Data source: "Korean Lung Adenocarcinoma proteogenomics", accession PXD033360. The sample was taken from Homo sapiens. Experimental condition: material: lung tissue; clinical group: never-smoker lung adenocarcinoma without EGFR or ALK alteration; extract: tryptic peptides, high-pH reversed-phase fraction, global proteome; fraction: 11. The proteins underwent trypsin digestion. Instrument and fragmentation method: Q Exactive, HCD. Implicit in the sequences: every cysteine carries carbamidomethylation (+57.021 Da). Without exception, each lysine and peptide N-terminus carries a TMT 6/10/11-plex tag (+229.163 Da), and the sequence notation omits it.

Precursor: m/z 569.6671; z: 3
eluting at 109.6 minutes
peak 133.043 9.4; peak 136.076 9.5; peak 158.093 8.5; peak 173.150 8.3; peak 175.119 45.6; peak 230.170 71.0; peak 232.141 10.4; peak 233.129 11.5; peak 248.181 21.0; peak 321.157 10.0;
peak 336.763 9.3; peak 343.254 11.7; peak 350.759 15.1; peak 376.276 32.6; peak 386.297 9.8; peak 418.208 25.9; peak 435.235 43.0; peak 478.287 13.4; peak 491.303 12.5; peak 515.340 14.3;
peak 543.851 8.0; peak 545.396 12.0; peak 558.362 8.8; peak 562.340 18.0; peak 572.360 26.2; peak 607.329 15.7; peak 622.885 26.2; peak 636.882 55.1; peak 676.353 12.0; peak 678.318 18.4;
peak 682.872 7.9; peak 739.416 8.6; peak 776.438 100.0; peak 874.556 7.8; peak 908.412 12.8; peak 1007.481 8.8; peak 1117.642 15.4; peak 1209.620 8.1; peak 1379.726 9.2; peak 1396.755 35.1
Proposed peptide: LKVTEGGEPYR
Confidence: confident, 99%
Next best: -
Elemental formula: C71[13C]8H129N17[15N]2O22; Monoisotopic mass: 1705.9769 Da; Matched intensity: 49%; Backbone bonds with an ion: 8 of 10; Protein: Neutral alpha-glucosidase AB (GANAB, Q14697); Location: 268-278; Observed mass: 1705.979 Da; Residues whose order the peaks leave open: T4-E5, P9-Y10
Ion assignments:
mz,ion
136.076,imm. Y
158.093,y1-17
175.119,y1
230.170,whole tag
321.157,y2-17
343.254,b1
350.759,b2^2
418.208,y3-17
435.235,y3
515.340,b5^2
543.851,b6^2
572.360,b7^2
636.882,b8^2
678.318,y6
682.872,y10^2
908.412,y8
1007.481,y9